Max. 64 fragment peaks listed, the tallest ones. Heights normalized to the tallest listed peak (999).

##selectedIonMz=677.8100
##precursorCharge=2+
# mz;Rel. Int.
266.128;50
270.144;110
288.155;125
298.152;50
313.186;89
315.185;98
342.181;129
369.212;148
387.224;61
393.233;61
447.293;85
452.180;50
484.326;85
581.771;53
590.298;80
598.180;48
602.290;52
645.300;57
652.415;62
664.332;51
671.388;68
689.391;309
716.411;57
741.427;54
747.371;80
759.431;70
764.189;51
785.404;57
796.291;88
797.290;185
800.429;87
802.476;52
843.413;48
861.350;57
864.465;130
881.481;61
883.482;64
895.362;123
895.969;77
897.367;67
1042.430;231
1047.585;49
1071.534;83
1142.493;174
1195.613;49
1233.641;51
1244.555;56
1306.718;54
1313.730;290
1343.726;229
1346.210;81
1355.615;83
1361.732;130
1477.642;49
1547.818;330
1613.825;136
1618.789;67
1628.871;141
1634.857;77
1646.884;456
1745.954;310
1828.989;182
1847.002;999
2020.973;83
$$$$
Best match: NVVFVDM[+15.9949]GHSAY
Confidence in the match: favoured
Measured neutral mass: 1353.605 Da
Annotated peaks:
m/z 313.186: b3
m/z 796.291: y7
m/z 895.362: y8
m/z 1042.430: y9

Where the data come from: The sample comes from Mus musculus. Recorded for this sample: treatment: proximity-dependent biotinylation of Lima1 interactors; extract: anti-biotin antibody enrichment of biotinylated peptides. Proteins were proteolysed with trypsin. Analysis was carried out on timsTOF Pro. Fragment peaks have been charge-reduced to 1+ wherever their charge could be determined.